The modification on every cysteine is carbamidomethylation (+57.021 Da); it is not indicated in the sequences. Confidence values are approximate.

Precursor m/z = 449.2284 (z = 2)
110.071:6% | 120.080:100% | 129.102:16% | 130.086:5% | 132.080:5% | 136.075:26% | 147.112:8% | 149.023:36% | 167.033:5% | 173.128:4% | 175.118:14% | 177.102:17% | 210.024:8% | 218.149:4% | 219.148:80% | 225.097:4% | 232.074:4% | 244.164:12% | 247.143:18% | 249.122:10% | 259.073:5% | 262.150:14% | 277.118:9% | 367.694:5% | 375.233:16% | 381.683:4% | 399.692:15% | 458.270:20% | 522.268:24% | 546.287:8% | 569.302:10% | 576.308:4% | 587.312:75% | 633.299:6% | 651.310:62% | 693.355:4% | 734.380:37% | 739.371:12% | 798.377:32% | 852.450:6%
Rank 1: VFEM[Oxidation]LSR
Probability: 99%
Alternatives: nothing close
Molecular formula: C39H64N10O12S; Intensity explained: 71%; Cleavages seen: 6 of 6; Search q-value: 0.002; Protein match: RNA helicase (ifdA, P90529); Position in protein: 153-159; Protein's organism: Dictyostelium discoideum; Precursor neutral mass: 896.442 Da; Stretches of unproven order: none
Interpreted peaks:
m/z 120.08: immonium F
m/z 175.12: y1
m/z 219.15: a2
m/z 247.14: b2
m/z 249.12: internal FE-CO
m/z 262.15: y2
m/z 277.12: internal FE
m/z 367.69: y6-CH4SO++
m/z 375.23: y3
m/z 399.69: y6++
m/z 458.27: y4-CH4SO
m/z 522.27: y4
m/z 587.31: y5-CH4SO
m/z 633.30: y5-H2O
m/z 651.31: y5
m/z 734.38: y6-CH4SO
m/z 798.38: y6

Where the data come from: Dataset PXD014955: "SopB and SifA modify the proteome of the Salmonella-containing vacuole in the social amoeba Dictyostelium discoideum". Species in the dataset: Dictyostelium discoideum and Salmonella enterica subsp. enterica serovar Typhimurium str. 14028S. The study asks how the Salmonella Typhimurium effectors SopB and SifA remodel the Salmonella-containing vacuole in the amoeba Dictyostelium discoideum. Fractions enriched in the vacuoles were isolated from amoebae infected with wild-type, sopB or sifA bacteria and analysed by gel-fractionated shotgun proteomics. The sample: fraction: gel slice 6. Digestion of the proteins employed trypsin. MS instrument: Q Exactive | fragmentation: HCD.